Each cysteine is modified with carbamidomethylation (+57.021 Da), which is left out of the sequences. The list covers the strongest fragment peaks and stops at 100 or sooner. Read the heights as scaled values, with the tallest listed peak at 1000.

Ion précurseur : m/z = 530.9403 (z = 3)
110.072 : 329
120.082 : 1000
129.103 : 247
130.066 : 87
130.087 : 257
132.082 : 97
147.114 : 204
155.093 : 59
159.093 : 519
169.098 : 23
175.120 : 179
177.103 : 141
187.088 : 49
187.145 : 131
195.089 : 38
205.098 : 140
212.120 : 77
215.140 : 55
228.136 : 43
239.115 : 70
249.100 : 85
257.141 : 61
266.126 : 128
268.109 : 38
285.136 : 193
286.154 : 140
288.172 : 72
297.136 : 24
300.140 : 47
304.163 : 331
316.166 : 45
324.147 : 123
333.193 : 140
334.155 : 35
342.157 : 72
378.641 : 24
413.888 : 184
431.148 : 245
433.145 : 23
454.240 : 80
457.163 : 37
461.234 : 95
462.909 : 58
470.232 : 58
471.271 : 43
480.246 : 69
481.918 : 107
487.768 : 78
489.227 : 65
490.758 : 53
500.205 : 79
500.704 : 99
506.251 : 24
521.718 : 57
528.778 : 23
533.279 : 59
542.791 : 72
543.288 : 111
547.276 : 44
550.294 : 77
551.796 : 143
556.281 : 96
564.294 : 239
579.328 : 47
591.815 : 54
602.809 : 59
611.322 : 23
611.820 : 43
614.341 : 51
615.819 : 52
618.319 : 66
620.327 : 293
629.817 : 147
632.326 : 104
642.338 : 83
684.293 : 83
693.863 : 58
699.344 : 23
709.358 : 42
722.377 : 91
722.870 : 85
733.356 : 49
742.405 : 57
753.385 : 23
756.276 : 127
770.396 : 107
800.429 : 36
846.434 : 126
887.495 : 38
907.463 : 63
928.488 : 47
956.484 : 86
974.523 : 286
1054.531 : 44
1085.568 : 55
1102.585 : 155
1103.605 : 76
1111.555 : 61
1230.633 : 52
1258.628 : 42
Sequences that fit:
- FGFHQSVRPAMWK	0.99
Modified residues: none | Calculated mass: 1589.7925 Da | Precursor mass error: +4.1 ppm | Explained intensity: 60% | Bond coverage: 11 of 12 | Precursor neutral mass: 1589.799 Da
Labelled peaks: 120.082 -> imm F, 159.093 -> imm W, 110.072 -> imm H, 620.327 -> y10++, 974.523 -> y8, 130.087 -> y1-NH3, 129.103 -> y1-H2O, 564.294 -> b10++, 147.114 -> y1, 285.136 -> FH internal, 413.888 -> y10+++, 1102.585 -> y9, 629.817 -> b11++, 551.796 -> y9++, 177.103 -> a2, 333.193 -> y2, 205.098 -> b2, 266.126 -> HQ internal, 543.288 -> y9-NH3++, 481.918 -> y12+++, 632.326 -> y5, 461.234 -> a4, 722.377 -> y12++, 487.768 -> y8++, 342.157 -> GFH internal, 542.791 -> y9-H2O++, 480.246 -> b8++, 489.227 -> b4, 257.141 -> FH-CO internal, 693.863 -> y11++, 462.909 -> y11+++, 1085.568 -> y9-NH3, 1230.633 -> a11, 187.088 -> b2-H2O, 300.140 -> b5-H2O++, 316.166 -> y2-NH3, 611.820 -> y10-NH3++, 471.271 -> QSVR internal, 1258.628 -> b11, 887.495 -> y7, 334.155 -> b3-H2O, 528.778 -> b9++, 169.098 -> PA internal, 611.322 -> y10-H2O++

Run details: Species sampled: Homo sapiens. The fragments were produced by HCD.